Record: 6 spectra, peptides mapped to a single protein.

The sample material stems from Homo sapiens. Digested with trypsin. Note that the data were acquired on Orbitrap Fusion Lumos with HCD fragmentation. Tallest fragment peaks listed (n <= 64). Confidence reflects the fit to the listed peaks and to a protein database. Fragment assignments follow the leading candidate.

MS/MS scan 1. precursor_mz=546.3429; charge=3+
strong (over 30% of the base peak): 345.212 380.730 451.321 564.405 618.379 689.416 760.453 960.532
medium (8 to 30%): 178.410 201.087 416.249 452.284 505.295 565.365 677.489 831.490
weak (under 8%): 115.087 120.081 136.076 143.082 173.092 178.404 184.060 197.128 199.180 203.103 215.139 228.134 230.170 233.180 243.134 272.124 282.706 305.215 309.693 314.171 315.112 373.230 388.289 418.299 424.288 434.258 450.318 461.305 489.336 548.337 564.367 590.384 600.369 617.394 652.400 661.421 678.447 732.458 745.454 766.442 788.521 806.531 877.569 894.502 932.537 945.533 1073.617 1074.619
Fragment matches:
m/z 115.087: internal AA-CO
m/z 143.082: internal AA
m/z 173.092: internal AE-CO
m/z 201.087: internal AE
m/z 215.139: internal EL-CO
m/z 243.134: internal EL
m/z 272.124: internal AAE
m/z 282.706: y2++
m/z 305.215: whole tag
m/z 314.171: internal AEL
m/z 434.258: b1
m/z 451.321: y1
m/z 505.295: b2
m/z 564.405: y2
m/z 590.384: a3
m/z 600.369: b3-H2O
m/z 618.379: b3
m/z 661.421: a4
m/z 677.489: y3
m/z 689.416: b4
m/z 732.458: a5
m/z 760.453: b5
m/z 788.521: y4-H2O
m/z 806.531: y4
m/z 831.490: b6
m/z 877.569: y5
m/z 932.537: a7
m/z 960.532: b7
m/z 1073.617: b8
m/z 1074.619: b8 isotope
Proposed sequence: [TMTpro]-EALAAAELLK[TMTpro], 0.99

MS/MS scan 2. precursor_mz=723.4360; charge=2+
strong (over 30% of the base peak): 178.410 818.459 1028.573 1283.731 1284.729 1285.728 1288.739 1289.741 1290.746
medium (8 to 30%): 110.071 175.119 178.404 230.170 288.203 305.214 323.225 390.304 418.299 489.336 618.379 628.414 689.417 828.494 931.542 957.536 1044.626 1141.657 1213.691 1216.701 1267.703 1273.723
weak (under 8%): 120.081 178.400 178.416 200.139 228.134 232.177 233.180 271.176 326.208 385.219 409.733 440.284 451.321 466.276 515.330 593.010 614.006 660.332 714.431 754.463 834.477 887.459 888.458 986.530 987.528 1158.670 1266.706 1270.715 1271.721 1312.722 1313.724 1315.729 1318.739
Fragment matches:
m/z 175.119: y1
m/z 271.176: y2-NH3
m/z 288.203: y2
m/z 305.214: whole tag
m/z 385.219: y3-NH3
m/z 390.304: a1
m/z 418.299: b1
m/z 489.336: b2
m/z 515.330: y4
m/z 618.379: b3
m/z 628.414: y5
m/z 689.417: b4
m/z 714.431: parent-H2O++
m/z 818.459: b5
m/z 828.494: y7
m/z 931.542: b6
m/z 957.536: y8
m/z 1028.573: y9
m/z 1044.626: b7
m/z 1158.670: b8
Proposed sequence: [TMTpro]-LAEAELLNLR, 0.99

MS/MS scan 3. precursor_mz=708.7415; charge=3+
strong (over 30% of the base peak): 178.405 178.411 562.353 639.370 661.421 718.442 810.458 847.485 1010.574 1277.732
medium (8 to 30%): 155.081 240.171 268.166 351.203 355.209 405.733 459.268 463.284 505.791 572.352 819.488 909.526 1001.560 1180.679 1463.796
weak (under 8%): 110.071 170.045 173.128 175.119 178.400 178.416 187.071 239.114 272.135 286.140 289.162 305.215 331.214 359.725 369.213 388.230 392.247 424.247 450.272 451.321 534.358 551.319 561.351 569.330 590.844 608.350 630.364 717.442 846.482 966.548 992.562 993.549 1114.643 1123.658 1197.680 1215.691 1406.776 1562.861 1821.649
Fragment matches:
m/z 110.071: immonium H
m/z 155.081: internal PG
m/z 175.119: y1
m/z 187.071: internal GE
m/z 239.114: internal TH
m/z 268.166: internal PGI
m/z 272.135: y2-NH3
m/z 286.140: internal VGE
m/z 289.162: y2
m/z 305.215: whole tag
m/z 355.209: y6++
m/z 369.213: internal PGIT
m/z 388.230: y3
m/z 392.247: b1
m/z 405.733: y7++
m/z 459.268: y4
m/z 463.284: b2
m/z 505.791: y9++
m/z 534.358: a3
m/z 562.353: b3
m/z 569.330: internal PGITVT
m/z 572.352: y5
m/z 590.844: y11++
m/z 630.364: y12-H2O++
m/z 639.370: y12++
m/z 661.421: b4
m/z 718.442: b5
m/z 810.458: y7
m/z 819.488: a6
m/z 847.485: b6
m/z 909.526: y8
m/z 966.548: b17-H2O++
m/z 992.562: y9-H2O
m/z 993.549: y9-NH3
m/z 1001.560: b8
m/z 1010.574: y9
m/z 1114.643: b9
m/z 1123.658: y10
m/z 1180.679: y11
m/z 1197.680: b10-H2O
m/z 1215.691: b10
m/z 1277.732: y12
m/z 1406.776: y13
m/z 1463.796: y14
m/z 1562.861: y15
Proposed sequence: [TMTpro]-SAVVGEPGITVTHLAVNR, 0.99

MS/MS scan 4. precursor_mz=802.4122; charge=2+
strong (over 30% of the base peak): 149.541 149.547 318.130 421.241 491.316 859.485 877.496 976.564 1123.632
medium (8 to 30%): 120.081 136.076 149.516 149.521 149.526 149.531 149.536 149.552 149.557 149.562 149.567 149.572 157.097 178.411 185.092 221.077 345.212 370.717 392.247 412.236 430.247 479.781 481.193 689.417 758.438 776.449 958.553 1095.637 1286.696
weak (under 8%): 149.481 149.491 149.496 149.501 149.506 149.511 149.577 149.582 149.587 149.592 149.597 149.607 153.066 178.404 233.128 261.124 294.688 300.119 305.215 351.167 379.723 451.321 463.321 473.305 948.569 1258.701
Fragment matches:
m/z 120.081: immonium F
m/z 136.076: immonium Y
m/z 157.097: internal PS-CO
m/z 185.092: internal PS
m/z 221.077: y2
m/z 233.128: internal YP-CO
m/z 261.124: internal YP
m/z 300.119: y3-H2O
m/z 305.215: whole tag
m/z 318.130: y3
m/z 392.247: b1
m/z 463.321: a2
m/z 473.305: b2-H2O
m/z 481.193: y4
m/z 491.316: b2
m/z 689.417: b4
m/z 758.438: b5-H2O
m/z 776.449: b5
m/z 859.485: b6-H2O
m/z 877.496: b6
m/z 948.569: a7
m/z 958.553: b7-H2O
m/z 976.564: b7
m/z 1095.637: a8
m/z 1123.632: b8
m/z 1258.701: a9
m/z 1286.696: b9
Proposed sequence: [TMTpro]-SVPTSTVFYPSD, 0.99

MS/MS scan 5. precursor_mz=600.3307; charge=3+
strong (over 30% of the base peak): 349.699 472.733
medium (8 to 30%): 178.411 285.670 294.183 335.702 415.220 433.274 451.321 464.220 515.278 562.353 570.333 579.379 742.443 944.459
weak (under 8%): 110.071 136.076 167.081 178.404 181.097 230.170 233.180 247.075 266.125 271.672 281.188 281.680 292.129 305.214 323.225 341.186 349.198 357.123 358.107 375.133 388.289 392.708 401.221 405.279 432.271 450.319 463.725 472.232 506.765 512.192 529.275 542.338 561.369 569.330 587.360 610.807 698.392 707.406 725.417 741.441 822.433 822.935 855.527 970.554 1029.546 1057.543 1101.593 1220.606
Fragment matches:
m/z 110.071: immonium H
m/z 136.076: immonium Y
m/z 247.075: internal MD
m/z 266.125: internal HQ
m/z 281.680: y2-NH3++
m/z 285.670: b2++
m/z 292.129: internal YQ
m/z 305.214: whole tag
m/z 341.186: b3-NH3++
m/z 349.699: b3++
m/z 375.133: internal QMD
m/z 405.279: a1
m/z 415.220: b4++
m/z 433.274: b1
m/z 451.321: y1
m/z 463.725: b5-H2O++
m/z 464.220: b5-NH3++
m/z 472.733: b5++
m/z 512.192: internal HQMD
m/z 529.275: b6++
m/z 542.338: a2
m/z 561.369: y2-H2O
m/z 562.353: y2-NH3
m/z 570.333: b2
m/z 579.379: y2
m/z 610.807: b7++
m/z 698.392: b3
m/z 725.417: y3-NH3
m/z 742.443: y3
m/z 855.527: y4
m/z 944.459: b5
m/z 970.554: y5
m/z 1029.546: a6
m/z 1057.543: b6
m/z 1101.593: y6
m/z 1220.606: b7
Proposed sequence: [TMTpro]-QHQMDIYQK[TMTpro], 0.99

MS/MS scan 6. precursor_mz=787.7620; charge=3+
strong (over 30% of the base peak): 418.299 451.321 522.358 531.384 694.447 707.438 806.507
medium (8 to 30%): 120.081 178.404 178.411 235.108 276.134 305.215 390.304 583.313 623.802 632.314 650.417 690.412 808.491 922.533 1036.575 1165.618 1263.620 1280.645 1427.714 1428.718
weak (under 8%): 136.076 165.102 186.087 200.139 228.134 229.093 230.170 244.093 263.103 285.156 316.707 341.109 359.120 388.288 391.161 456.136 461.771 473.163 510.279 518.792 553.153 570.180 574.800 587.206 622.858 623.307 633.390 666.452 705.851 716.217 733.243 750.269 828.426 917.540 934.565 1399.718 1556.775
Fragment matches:
m/z 120.081: immonium F
m/z 136.076: immonium Y
m/z 186.087: internal GQ
m/z 200.139: internal QV-CO
m/z 228.134: internal QV
m/z 229.093: internal NN
m/z 235.108: internal DF-CO
m/z 244.093: internal NE
m/z 263.103: internal DF
m/z 276.134: internal FQ
m/z 285.156: internal QVG
m/z 305.215: whole tag
m/z 341.109: internal NED-H2O
m/z 359.120: internal NED
m/z 390.304: a1
m/z 391.161: internal DFQ
m/z 418.299: b1
m/z 451.321: y1
m/z 473.163: internal NNED
m/z 522.358: y2
m/z 531.384: b2
m/z 633.390: y3-NH3
m/z 650.417: y3
m/z 666.452: a3
m/z 690.412: y4-NH3
m/z 694.447: b3
m/z 707.438: y4
m/z 806.507: y5
m/z 808.491: b4
m/z 917.540: y6-NH3
m/z 922.533: b5
m/z 934.565: y6
m/z 1036.575: b6
m/z 1165.618: b7
m/z 1263.620: b8-NH3
m/z 1280.645: b8
m/z 1399.718: a9
m/z 1427.714: b9
m/z 1428.718: b9 isotope
Proposed sequence: [TMTpro]-IIYNNNEDFQVGQAK[TMTpro], 0.99

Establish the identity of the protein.
Transketolase (TKT, P29401).

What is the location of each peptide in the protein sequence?
LAEAELLNLR (92-101), QHQMDIYQK (196-204), SVPTSTVFYPSD (439-450), IIYNNNEDFQVGQAK (479-493), EALAAAELLK (514-523), SAVVGEPGITVTHLAVNR (574-591).

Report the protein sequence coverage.
12% of the sequence (74 out of 623 residues).